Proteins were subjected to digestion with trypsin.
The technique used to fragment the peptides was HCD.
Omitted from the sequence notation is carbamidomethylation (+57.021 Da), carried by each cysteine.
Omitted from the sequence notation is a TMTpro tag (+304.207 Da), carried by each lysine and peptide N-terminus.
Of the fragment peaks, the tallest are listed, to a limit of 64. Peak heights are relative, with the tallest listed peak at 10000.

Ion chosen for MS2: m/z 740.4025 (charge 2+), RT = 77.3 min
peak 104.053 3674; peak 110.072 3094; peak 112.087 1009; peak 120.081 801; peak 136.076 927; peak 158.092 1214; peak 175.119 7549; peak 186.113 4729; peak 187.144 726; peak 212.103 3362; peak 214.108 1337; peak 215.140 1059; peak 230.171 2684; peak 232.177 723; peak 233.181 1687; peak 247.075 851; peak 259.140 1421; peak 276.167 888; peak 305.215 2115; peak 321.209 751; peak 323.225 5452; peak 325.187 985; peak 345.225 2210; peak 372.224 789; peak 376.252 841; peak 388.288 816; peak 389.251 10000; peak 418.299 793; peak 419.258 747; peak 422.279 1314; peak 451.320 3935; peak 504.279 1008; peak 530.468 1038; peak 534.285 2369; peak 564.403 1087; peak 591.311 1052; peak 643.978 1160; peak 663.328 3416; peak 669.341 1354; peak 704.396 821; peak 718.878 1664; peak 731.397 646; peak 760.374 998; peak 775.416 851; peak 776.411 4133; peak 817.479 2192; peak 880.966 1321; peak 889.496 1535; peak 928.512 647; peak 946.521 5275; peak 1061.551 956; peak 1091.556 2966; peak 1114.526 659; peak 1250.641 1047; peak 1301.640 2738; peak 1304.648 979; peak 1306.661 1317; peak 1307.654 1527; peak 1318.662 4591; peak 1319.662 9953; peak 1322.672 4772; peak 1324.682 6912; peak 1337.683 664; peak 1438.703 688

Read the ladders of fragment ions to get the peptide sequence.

The precursor at m/z 740.4025 with charge 2+ has a neutral mass of 1478.790 Da.

y ions, from the C-terminus, starting at water plus a proton (19.018):
y1 175.119: +156.101 = R
y2 276.167: +101.048 = T
y3 389.251: +113.084 = L/I
y4 504.279: +115.028 = D
y5 591.311: +87.032 = S
y6 704.396: +113.085 = L/I
y7 817.479: +113.083 = L/I
y8 946.521: +129.042 = E
y9 1061.551: +115.030 = D
From the final y ion to the full peptide (MH+): 418.25 = N with the terminal +304.21

We read the b series from the N-terminus, starting from a proton (1.007):
b1 419.258: +418.251 = N with the terminal +304.21
b2 534.285: +115.027 = D
b3 663.328: +129.043 = E
b4 776.411: +113.083 = L/I
b5 889.496: +113.085 = L/I
b7 1091.556: +202.060 = a gap, perhaps A + M, or D + S
Last b -> MH+ - H2O (whole peptide): 370.23 = an unread stretch

The peptide assignment is NDELLSDLTR, for which the calculated mass is 1478.790 Da. The steps do not tell L from I, so the letters chosen there are not shown by the ladders.

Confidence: 0.99
Peak labels: 112.09 is immonium R-NH3; 158.09 is y1-NH3; 175.12 is y1; 259.14 is y2-NH3; 276.17 is y2; 305.22 is whole tag; 372.22 is y3-NH3; 389.25 is y3; 419.26 is b1; 504.28 is y4; 534.29 is b2; 591.31 is y5; 663.33 is b3; 704.40 is y6; 731.40 is p-H2O(2+); 776.41 is b4; 817.48 is y7; 889.50 is b5; 928.51 is y8-H2O; 946.52 is y8; 1061.55 is y9; 1091.56 is b7